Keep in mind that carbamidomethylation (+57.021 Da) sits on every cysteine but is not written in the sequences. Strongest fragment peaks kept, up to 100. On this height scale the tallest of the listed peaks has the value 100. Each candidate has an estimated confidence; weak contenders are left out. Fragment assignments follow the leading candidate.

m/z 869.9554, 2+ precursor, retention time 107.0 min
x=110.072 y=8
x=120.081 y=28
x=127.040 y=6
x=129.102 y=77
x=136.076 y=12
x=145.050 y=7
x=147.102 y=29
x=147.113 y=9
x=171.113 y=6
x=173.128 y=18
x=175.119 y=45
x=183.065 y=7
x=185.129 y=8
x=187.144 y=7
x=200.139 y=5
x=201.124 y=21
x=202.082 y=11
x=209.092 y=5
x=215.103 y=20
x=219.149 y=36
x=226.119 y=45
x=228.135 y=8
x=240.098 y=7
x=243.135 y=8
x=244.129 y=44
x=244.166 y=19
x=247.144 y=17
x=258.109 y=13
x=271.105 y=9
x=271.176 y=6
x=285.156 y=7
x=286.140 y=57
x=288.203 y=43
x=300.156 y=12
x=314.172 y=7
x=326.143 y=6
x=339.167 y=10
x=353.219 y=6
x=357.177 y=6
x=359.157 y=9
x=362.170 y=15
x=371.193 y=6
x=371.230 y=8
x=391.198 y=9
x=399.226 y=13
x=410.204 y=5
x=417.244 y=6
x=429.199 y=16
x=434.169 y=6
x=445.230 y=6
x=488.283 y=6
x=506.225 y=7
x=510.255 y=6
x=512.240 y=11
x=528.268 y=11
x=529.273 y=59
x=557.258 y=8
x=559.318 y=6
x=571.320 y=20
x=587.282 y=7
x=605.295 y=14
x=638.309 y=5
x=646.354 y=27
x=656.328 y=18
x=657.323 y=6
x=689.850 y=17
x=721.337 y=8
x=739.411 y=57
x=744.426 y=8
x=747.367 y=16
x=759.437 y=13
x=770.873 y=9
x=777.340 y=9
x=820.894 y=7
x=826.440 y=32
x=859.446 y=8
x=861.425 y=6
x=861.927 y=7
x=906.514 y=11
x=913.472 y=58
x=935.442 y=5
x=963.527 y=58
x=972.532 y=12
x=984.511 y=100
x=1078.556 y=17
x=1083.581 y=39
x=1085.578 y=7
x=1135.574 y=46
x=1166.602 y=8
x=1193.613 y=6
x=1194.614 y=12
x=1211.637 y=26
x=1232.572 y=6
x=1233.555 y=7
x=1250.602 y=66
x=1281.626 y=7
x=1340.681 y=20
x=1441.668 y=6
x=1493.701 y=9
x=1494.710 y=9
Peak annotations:
175.119 y1 +R
529.273 y5
739.411 y7 +PL
984.511 y10 +ASS
1083.581 y11 +V
1211.637 y12 +Q
1340.681 y13 +E
215.103 b2 +VD
286.140 b3 +A
399.226 b4 +L
528.268 b5 +E
656.328 b6 +Q
913.472 b9 +VAS
1194.614 y12-NH3
510.255 b5-H2O
638.309 b6-H2O
1193.613 b12-NH3
371.230 a4
226.119 internal-PGA
240.098 internal-GAE-H2O
258.109 internal-GAE
300.156 internal-DAL
314.172 internal-ALE
339.167 internal-EQV-H2O
357.177 internal-EQV
371.193 internal-LEQ
429.199 internal-DALE
Sequences that fit:
1. VDALEQVASSPLPGAER	0.99
PTMs: none; Theoretical neutral mass: 1737.8897 Da; Error: +3.7 ppm; Matched intensity: 39%; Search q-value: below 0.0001; Measured neutral mass: 1737.896 Da; Residues the ladder does not order: V1-D2, A8-S9, P11-L12, P13-E16

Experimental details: Sampled organism(s): Chlamydomonas reinhardtii. Enzymatic digestion was performed using trypsin. Peptides were fragmented with HCD and the spectra were recorded on Q Exactive HF.